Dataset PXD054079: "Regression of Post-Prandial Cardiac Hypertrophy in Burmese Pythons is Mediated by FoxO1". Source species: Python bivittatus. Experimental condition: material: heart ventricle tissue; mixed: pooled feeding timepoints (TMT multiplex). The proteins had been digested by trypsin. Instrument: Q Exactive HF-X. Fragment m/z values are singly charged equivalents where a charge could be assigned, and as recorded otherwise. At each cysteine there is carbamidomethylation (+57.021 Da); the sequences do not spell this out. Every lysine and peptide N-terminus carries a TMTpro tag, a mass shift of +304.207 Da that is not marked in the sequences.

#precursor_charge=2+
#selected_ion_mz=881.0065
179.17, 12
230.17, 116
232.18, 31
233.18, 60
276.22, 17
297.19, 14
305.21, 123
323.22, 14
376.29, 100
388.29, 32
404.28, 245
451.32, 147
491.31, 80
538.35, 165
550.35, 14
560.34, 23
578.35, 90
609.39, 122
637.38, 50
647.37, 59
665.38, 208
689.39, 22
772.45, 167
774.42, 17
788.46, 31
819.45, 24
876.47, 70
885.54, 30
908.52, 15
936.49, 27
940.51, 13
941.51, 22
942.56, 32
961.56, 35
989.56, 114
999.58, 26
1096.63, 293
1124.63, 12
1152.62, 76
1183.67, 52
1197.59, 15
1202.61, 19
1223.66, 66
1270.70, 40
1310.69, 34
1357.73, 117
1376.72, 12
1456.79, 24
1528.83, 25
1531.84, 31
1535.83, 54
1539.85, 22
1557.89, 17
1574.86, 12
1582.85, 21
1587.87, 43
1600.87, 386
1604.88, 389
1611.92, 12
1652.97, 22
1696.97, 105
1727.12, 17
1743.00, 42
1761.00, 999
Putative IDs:
  VSSSPGGIYASK (very high, 99%)
PTMs: only the fixed ones; Calculated mass: 1759.9965 Da; Share of listed intensity explained: 68%; Neutral mass: 1759.998 Da; Termini: one end was not made by the enzyme; Stretches of unproven order: none
Peaks accounted for: 451.32 y1, 538.35 y2, 609.39 y3, 772.45 y4, 885.54 y5, 942.56 y6, 999.58 y7, 1096.63 y8, 1183.67 y9, 1270.70 y10, 1357.73 y11, 404.28 b1, 491.31 b2, 578.35 b3, 665.38 b4, 819.45 b6, 876.47 b7, 989.56 b8, 1152.62 b9, 1223.66 b10, 1310.69 b11, 560.34 b3-H2O, 647.37 b4-H2O, 376.29 a1, 550.35 a3, 637.38 a4, 961.56 a8, 1124.63 a9, 1761.00 prec, 305.21 whole tag